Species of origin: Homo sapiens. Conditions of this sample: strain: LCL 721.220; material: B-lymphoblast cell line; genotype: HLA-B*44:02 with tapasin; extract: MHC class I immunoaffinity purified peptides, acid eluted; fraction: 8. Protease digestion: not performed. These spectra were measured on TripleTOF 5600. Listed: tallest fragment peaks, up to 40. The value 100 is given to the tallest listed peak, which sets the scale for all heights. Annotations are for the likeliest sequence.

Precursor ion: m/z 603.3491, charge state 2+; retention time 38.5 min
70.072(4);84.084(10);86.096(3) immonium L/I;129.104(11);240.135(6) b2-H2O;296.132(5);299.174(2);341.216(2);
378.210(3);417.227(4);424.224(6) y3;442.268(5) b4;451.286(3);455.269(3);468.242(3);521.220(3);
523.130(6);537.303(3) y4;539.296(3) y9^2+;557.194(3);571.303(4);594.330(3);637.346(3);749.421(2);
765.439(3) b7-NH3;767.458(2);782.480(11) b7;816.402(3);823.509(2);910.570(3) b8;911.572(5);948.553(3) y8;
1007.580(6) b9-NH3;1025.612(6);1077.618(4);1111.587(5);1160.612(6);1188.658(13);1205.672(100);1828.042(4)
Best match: KEAINLLKNY, 99%
Mods: none; Explained intensity: 19%; Bonds covered: 6 of 9; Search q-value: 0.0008; From protein: Serine protease FAM111B (FAM111B, Q6SJ93); Protein's organism: Homo sapiens; Precursor neutral mass: 1204.684 Da; Order not fixed by the main ion series: A3-I4, N5-L6, N9-Y10